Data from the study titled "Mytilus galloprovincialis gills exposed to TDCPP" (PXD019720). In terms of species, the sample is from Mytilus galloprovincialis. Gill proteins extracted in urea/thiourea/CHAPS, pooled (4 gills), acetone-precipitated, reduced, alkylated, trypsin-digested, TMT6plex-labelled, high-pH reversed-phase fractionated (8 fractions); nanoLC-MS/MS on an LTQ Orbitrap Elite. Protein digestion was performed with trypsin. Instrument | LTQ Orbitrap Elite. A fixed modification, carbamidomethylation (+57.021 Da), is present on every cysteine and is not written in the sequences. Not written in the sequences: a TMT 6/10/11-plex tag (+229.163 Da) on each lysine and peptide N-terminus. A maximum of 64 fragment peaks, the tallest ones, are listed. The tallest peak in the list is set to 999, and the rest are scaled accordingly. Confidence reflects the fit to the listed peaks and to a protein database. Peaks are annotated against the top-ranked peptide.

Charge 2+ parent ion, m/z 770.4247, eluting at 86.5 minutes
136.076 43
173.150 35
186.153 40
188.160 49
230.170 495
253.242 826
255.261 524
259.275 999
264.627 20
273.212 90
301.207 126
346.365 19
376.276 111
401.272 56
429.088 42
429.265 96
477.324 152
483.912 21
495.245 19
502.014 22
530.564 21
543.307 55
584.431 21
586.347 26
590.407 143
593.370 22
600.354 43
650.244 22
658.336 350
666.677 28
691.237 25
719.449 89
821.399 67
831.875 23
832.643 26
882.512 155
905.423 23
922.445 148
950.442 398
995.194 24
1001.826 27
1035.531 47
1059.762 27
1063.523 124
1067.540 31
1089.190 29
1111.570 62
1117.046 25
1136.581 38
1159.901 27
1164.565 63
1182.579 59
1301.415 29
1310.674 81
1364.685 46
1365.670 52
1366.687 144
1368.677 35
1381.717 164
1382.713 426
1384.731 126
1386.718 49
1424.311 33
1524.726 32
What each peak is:
136.076: immonium Y
230.170: whole tag
273.212: a1
301.207: b1
376.276: y1
401.272: a2
429.265: b2
477.324: y2
543.307: b3
590.407: y3
658.336: b4
719.449: y4
821.399: b5
882.512: y5
922.445: a6
950.442: b6
1035.531: a7
1063.523: b7
1136.581: a8
1164.565: b8
Best hit: AQNDYEITK (99%)
Mods: only the fixed ones
Formula: C62[13C]8H112N14[15N]2O22
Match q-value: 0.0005
Protein match: Hemicentin (MGAL_10B052986, A0A8B6GHQ6)
Location: 3965-3973
Taxon: Mytilus galloprovincialis